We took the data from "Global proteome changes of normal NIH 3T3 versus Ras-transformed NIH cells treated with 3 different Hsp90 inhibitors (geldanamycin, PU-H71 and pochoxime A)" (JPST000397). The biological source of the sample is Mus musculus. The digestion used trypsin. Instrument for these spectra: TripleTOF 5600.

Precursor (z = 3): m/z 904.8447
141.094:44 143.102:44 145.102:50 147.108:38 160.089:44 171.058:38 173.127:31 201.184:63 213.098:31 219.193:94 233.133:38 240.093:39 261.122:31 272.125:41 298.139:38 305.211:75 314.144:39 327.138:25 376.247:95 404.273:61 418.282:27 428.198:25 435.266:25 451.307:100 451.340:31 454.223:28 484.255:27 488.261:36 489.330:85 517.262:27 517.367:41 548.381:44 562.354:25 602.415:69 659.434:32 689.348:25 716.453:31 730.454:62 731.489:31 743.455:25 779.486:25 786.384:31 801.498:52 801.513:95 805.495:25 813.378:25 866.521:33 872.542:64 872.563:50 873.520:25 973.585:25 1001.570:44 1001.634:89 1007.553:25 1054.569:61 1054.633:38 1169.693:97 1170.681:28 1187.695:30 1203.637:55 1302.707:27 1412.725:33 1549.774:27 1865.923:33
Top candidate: [iTRAQ8plex]-AILGAAAEVSLSDGVSTSSLQK[iTRAQ8plex] 90%
Modifications: an iTRAQ 8-plex tag on the N-terminus and an iTRAQ 8-plex tag on K22
Calculated monoisotopic mass: 2711.5166 Da
Intensity explained: 24%
Cleavages seen: 10 of 21
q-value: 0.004
Taxon: Mus musculus
Residues the ladder does not order: E8-S10, S12-T17, S19-K22
Ion assignments: 305.21 intact tag, 376.25 b1, 489.33 b2, 562.35 y2-NH3, 602.42 b3, 659.43 b4, 779.49 y4, 801.51 b6, 866.52 y5, 872.54 b7, 1187.70 b10, 1412.73 y11